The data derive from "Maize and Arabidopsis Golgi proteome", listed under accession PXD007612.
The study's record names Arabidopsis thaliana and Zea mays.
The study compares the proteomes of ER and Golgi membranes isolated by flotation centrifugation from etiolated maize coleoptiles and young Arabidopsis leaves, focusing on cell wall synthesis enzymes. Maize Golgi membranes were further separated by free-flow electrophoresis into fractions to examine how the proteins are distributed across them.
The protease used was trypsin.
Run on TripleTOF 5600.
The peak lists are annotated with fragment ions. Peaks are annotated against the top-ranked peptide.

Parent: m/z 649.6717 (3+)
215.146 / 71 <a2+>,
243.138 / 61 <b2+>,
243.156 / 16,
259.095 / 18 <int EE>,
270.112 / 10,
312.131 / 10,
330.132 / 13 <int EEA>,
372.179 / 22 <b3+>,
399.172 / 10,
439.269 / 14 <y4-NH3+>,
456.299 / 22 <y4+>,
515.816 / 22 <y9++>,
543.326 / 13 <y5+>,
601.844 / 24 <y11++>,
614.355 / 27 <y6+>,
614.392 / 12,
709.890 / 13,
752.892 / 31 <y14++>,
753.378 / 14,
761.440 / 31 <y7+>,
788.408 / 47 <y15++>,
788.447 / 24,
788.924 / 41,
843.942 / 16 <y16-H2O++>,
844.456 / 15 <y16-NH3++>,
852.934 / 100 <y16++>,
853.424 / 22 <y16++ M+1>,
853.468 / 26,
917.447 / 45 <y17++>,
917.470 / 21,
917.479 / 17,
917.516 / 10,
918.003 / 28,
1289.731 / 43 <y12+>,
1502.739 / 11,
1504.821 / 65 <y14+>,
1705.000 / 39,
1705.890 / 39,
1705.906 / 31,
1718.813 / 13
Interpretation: IEEASQSGDRIFASPLAR (99%)
Modifications: none
Calculated mass: 1945.9858 Da
Error: +3.9 ppm
Matched intensity: 65%
Bonds covered: 11 of 17
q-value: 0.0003
Measured neutral mass: 1945.993 Da
Order not fixed by the main ion series: S5-Q6, G8-D9, R10-I11, P15-R18